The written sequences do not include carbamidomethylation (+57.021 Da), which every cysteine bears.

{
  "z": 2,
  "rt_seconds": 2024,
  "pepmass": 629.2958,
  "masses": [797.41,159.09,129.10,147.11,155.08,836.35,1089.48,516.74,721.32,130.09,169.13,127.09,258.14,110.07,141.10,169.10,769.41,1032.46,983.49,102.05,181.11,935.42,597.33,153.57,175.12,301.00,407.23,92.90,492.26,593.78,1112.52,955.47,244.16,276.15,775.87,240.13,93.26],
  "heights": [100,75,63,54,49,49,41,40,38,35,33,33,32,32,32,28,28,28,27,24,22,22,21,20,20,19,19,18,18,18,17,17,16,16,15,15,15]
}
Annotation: 141.10 is a2; 169.10 is b2; 175.12 is y1; 492.26 is y4; 516.74 is y9²⁺; 593.78 is y11²⁺; 721.32 is y6; 836.35 is y7; 935.42 is y8; 1032.46 is y9; 1089.48 is y10
Peptide: APGPVDNDVMSR
Match probability: 0.99
Chemical formula: C51H84N16O19S; Monoisotopic mass: 1256.5819 Da; Precursor error: -3.9 ppm; Protein match: Pyruvate carboxylase subunit B (pycB, A0A0K2G978); Residues: 417-428; Observed mass: 1256.577 Da; Residues the ladder does not order: N7-D8, V9-S11

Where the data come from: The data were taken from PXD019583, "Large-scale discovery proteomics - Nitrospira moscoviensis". organism=Nitrospira moscoviensis. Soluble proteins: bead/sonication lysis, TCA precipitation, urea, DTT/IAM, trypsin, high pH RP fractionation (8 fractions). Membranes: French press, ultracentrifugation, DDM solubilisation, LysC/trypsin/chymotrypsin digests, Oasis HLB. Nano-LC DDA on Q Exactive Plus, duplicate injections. Conditions of this sample: run type: fraction series; strain: M-1; genome: NZ_CP011801.1; material: cells; medium: NOB mineral salts medium with nitrite; setting: membrane bioreactor, steady state; extract: soluble protein fraction, high pH reversed-phase fractionated; fraction: high pH fraction 8. Cleaved with trypsin.